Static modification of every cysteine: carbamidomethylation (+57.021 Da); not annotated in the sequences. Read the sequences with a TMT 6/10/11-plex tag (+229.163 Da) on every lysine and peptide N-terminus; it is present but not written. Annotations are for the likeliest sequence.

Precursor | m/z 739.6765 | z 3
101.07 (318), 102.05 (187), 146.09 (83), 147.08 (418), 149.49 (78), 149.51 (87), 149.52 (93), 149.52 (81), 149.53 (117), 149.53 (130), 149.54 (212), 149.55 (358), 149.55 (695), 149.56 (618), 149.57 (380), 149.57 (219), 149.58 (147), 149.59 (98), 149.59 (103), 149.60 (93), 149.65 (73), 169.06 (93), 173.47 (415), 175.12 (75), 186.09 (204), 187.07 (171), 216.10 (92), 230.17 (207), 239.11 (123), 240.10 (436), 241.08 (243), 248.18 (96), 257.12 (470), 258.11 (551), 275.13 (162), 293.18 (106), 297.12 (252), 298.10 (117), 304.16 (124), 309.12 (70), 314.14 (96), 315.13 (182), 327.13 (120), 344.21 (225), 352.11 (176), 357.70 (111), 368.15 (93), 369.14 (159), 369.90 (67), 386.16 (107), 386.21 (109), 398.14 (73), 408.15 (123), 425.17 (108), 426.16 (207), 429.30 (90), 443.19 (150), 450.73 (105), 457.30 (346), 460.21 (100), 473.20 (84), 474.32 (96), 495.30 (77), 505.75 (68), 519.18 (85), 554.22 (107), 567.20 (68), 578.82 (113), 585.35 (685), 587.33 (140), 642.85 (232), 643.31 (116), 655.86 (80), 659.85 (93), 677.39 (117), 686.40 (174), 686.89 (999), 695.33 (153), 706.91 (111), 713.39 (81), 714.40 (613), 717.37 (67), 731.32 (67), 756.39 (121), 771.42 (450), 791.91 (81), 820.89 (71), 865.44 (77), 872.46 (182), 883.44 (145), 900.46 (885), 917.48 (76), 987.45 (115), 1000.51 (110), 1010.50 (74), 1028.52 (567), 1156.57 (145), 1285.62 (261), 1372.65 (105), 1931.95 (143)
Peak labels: 147.08 y1 +Q, 275.13 y2 +Q, 460.21 y4 +GQ, 344.21 b1 +N, 457.30 b2 +I, 585.35 b3 +Q, 714.40 b4 +E, 771.42 b5 +G, 900.46 b6 +E, 1028.52 b7 +Q, 1156.57 b8 +Q, 1285.62 b9 +E, 1372.65 b10 +S, 257.12 y2-18, 258.11 y2-17, 386.16 y3-17, 443.19 y4-17, 883.44 b6-17, 1010.50 b7-18, 429.30 a2, 686.40 a4, 297.12 internal QEG-18, 314.14 internal GQQ, 315.13 internal QEG, 473.20 internal QQES, 101.07 imm Q, 102.05 imm E, 230.17 whole tag
Proposed peptides:
#1 NIQEGEQQESQQEGQQQ, 99%
Monoisotopic mass: 2216.0144 Da; Share of listed intensity explained: 42%; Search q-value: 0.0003; From protein: Single-stranded DNA-binding protein (CTHT_0025560, G0S604); Observed mass: 2216.008 Da; Order not fixed by the main ion series: Q11-E13, G14-Q15

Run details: The sample was obtained from Thermochaetoides thermophila. Experimental condition: strain: CGMCC 3.17990; material: mycelium; medium: CCM medium; time: 3 days growth; temperature: 30, 50 and 55 °C mixed in one TMT set; fraction: 1. Enzymatic digestion was performed using trypsin. MS/MS on Q Exactive Plus, fragmentation by HCD.